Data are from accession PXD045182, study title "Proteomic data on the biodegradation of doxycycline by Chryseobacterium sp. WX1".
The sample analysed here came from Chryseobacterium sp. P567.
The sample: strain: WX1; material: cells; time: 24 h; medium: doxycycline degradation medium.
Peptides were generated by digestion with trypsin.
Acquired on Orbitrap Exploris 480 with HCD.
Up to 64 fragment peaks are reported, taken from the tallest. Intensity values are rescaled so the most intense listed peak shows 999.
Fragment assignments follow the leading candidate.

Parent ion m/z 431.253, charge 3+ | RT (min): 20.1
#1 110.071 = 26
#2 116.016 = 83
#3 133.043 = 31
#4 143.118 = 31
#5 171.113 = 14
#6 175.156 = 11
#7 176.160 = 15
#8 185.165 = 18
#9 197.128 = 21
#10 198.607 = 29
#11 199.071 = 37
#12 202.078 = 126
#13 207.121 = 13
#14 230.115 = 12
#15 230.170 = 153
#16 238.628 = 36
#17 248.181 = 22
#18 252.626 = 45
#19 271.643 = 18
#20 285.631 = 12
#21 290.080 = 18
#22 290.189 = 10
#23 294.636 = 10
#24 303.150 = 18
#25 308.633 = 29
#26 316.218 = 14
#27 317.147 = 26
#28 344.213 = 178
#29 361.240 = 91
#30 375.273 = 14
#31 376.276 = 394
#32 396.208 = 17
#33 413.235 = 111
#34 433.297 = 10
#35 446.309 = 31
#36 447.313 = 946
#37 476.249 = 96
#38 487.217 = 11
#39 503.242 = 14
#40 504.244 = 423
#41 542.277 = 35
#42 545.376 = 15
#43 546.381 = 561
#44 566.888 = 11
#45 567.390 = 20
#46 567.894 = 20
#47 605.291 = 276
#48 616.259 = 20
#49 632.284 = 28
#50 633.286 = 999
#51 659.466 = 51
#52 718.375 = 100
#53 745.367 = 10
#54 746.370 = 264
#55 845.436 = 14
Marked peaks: y1 +K[TMT6plex] = 376.276, y2 +A = 447.313, y3 +V = 546.381, y4 +I = 659.466, b1 +[TMT6plex]-N = 344.213, b2 +C[Carbamidomethyl] = 504.244, b3 +E = 633.286, b4 +I = 746.370, b5 +V = 845.436, b2-NH3 = 487.217, b3-NH3 = 616.259, a1 = 316.218, a2 = 476.249, a3 = 605.291, a4 = 718.375, int. VA-CO = 143.118, int. VA = 171.113, int. C[Carbamidomethyl]E = 290.080, immonium C(cam) = 133.043, whole tag = 230.170
Putative peptide: [TMT6plex]-NC[Carbamidomethyl]EIVAK[TMT6plex]
Assignment confidence: 99%
Lower-ranked matches: none close
Formula: C50[13C]8H100N12[15N]2O16S
Explained intensity: 82%
Residues the ladder does not order: none